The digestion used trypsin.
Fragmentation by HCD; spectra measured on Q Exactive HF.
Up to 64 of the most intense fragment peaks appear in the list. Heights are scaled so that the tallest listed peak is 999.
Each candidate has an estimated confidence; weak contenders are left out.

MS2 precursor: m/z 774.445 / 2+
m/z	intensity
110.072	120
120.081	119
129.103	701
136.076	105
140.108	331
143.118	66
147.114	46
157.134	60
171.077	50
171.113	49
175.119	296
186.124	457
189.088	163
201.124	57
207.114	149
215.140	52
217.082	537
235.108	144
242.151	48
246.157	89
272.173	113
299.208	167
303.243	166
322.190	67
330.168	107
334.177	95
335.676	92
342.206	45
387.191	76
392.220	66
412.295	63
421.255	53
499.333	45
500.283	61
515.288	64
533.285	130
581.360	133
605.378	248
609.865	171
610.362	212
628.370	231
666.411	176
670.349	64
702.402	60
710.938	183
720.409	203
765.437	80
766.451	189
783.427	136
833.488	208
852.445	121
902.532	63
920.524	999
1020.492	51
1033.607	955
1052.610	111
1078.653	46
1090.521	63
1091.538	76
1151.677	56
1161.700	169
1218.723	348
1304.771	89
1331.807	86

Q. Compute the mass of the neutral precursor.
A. Taking the proton mass 1.00728 off the m/z and then multiplying by 2 gives 1546.875 Da.

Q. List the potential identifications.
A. SELGKLSLDK(+56.03)VFR (90%)

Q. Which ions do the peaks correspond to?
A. 120.081 imm(F), 143.118 int LG-CO, 171.113 int LG, 175.119 y1, 186.124 int GK, 189.088 a2, 201.124 int LS, 217.082 b2, 299.208 int LGK, 322.190 y2, 330.168 b3, 387.191 b4, 412.295 int LGKL, 421.255 y3, 515.288 b5, 581.360 y9(2+), 605.378 y4, 609.865 y10(2+), 610.362 b6-H2O, 628.370 b6, 666.411 y11(2+), 702.402 y5-H2O, 720.409 y5, 765.437 precursor-H2O(2+), 833.488 y6, 920.524 y7, 1033.607 y8, 1161.700 y9, 1218.723 y10, 1331.807 y11

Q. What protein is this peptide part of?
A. Stomatin-like protein 2, mitochondrial (STOML2, Q9UJZ1), residues 136 to 148.

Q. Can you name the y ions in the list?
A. y1, y2, y3, y4, y5, y6, y7, y8, y9, y10 and y11.